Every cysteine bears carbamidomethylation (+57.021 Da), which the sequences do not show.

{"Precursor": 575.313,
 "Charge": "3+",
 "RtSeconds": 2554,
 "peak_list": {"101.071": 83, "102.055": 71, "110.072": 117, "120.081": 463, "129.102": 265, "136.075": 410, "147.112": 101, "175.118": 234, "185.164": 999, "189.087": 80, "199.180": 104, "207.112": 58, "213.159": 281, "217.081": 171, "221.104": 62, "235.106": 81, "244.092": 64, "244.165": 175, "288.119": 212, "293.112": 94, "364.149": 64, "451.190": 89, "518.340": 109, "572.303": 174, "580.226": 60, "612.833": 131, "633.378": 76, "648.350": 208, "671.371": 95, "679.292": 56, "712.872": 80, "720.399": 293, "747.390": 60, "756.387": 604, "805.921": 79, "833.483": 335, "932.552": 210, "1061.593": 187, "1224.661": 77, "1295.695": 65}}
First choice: LVSEAYEVLSDSKKR (99%)
Mods: none | Elemental formula: C75H126N20O26 | Matched intensity: 72% | Species: Homo sapiens | Precursor neutral mass: 1722.917 Da | Order not shown by the fragments: S10-D11, S12-K14
Peak labels:
- 102.055: imm E
- 136.075: imm Y
- 175.118: y(1)
- 185.164: a(2)
- 189.087: int. SE-CO
- 207.112: int. AY-CO
- 213.159: b(2)
- 217.081: int. SE
- 235.106: int. AY
- 288.119: int. SEA
- 293.112: int. YE
- 364.149: int. EAY
- 518.340: y(4)
- 612.833: y(10)^2
- 648.350: y(11)^2
- 712.872: y(12)^2
- 720.399: y(6)
- 747.390: y(13)-H2O^2
- 756.387: y(13)^2
- 805.921: y(14)^2
- 833.483: y(7)
- 932.552: y(8)
- 1061.593: y(9)
- 1224.661: y(10)
- 1295.695: y(11)

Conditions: The sample comes from Homo sapiens. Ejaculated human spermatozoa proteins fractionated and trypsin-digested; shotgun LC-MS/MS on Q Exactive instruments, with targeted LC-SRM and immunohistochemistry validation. Recorded for this sample: material: ejaculated spermatozoa. Protein digestion was performed with trypsin. The technique used to fragment the peptides was HCD.